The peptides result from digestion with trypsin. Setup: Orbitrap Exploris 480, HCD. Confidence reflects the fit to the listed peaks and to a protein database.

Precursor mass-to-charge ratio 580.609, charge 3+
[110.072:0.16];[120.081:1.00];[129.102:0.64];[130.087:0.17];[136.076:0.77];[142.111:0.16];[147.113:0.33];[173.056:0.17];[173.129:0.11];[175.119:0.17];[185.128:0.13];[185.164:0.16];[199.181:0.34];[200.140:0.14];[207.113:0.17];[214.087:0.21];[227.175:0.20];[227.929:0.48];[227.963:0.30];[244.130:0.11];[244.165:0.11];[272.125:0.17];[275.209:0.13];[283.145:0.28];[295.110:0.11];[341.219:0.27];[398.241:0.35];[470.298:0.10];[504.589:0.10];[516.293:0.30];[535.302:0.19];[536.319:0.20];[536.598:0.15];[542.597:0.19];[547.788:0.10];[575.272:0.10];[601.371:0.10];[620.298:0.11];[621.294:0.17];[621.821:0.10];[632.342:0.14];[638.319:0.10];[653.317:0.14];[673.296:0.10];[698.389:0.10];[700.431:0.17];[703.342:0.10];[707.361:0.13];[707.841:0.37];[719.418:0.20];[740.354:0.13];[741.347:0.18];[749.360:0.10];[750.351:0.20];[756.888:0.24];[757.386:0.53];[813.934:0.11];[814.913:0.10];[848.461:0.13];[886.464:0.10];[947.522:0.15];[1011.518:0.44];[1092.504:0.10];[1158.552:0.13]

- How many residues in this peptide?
  15 residues.

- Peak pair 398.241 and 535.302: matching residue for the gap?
  The gap comes to 137.061. The residue that fits is histidine (H), residue mass 137.059.

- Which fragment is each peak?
  110.07,immonium H
120.08,immonium F
129.10,y1-H2O
130.09,y1-NH3
136.08,immonium Y
147.11,y1
173.06,b2
244.13,a3
244.17,y2
272.13,b3
341.22,y3
398.24,y4
535.30,y5
653.32,y11++
719.42,y7
848.46,y8
1011.52,y9
1158.55,y10

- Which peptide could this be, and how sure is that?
  DGVYFM[+15.9949]YEALHGPPK (99%)

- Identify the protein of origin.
  Adenylosuccinate synthetase isozyme 1 (Adss1, P28650, Mus musculus), residues 234 to 248; it is shared, with other genes numbering 2.